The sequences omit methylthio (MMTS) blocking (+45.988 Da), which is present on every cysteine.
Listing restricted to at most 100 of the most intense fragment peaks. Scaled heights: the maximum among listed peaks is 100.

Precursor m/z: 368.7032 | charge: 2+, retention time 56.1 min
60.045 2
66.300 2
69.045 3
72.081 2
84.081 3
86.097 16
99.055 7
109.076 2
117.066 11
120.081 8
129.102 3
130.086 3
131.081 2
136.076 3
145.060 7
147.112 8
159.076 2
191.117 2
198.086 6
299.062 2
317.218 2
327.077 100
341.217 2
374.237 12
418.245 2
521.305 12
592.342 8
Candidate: GSAFGGIK (prob. 99%)
Mods: none
Formula: C33H53N9O10
Calculated mass: 735.3915 Da
Explained intensity: 45%
Bond coverage: 5 of 7
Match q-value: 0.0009
Protein match: S-(hydroxymethyl)glutathione dehydrogenase (SFA1, P32771)
Protein positions: 324-331
Residues whose order the peaks leave open: G1-S2, G6-I7
Assignments: {"147.112": "y1+", "317.218": "y3+", "374.237": "y4+", "521.305": "y5+", "592.342": "y6+", "145.060": "b2+", "129.102": "y1-H2O+", "130.086": "y1-NH3+", "198.086": "b3-H2O+", "117.066": "a2+", "131.081": "int. SA-CO", "159.076": "int. SA", "60.045": "immonium S", "84.081": "immonium K-NH3", "86.097": "immonium L/I", "120.081": "immonium F"}

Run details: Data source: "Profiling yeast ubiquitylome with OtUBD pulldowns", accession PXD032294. Species: Saccharomyces cerevisiae. Enzyme used for proteolysis: trypsin. Tandem mass spectra were obtained on Q Exactive.